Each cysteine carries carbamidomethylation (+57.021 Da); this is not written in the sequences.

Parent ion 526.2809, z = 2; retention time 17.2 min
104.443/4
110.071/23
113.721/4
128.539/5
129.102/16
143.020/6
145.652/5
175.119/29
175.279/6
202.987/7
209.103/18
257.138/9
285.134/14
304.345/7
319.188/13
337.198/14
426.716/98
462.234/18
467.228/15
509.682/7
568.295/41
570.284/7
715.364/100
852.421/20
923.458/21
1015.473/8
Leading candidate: KAHFNAAHR, probability 99%
Mods: none | Elemental formula: C46H70N18O11 | Calculated mass: 1050.5471 Da | Mass error: +0.1 ppm | Share of listed intensity explained: 81% | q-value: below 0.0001 | Taxon: Flavobacterium johnsoniae | Neutral mass: 1050.547 Da
Fragment matches:
- 110.071: Imm-H
- 175.119: y1
- 209.103: internal AH
- 257.138: internal HF-CO
- 285.134: internal HF
- 319.188: b3-H2O
- 337.198: b3
- 426.716: y7²⁺
- 462.234: y8²⁺
- 568.295: y5
- 715.364: y6
- 852.421: y7
- 923.458: y8

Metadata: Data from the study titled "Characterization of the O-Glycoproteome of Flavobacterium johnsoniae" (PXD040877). Sample origin: Flavobacterium johnsoniae UW101. Sample conditions: strain: UW101; extract: SDS-PAGE gel bands, trypsin digest. The sample was digested using trypsin. The instrument was Orbitrap Fusion Lumos.